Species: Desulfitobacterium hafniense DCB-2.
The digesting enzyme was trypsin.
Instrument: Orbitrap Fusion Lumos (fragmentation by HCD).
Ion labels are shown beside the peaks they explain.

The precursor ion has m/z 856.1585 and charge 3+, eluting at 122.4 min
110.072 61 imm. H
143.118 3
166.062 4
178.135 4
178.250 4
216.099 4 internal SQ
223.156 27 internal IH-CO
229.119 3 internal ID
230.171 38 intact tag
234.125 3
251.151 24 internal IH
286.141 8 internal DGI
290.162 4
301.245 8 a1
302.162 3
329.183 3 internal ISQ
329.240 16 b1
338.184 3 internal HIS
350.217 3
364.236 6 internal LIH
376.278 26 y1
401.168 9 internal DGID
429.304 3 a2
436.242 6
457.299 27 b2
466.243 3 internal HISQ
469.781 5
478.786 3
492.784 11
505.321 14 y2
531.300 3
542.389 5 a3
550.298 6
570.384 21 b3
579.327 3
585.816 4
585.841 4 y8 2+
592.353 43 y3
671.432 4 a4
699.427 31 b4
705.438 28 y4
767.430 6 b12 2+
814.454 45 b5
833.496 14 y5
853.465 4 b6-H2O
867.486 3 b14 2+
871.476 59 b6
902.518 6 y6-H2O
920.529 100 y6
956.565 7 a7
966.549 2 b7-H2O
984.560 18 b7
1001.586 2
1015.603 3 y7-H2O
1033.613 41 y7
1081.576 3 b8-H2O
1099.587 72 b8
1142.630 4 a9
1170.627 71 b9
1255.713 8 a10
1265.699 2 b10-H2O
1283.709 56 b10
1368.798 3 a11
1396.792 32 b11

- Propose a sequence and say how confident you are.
  [TMT6plex]-VQLEDGIDALIHISQLSEK[TMT6plex]
Reliability: 0.99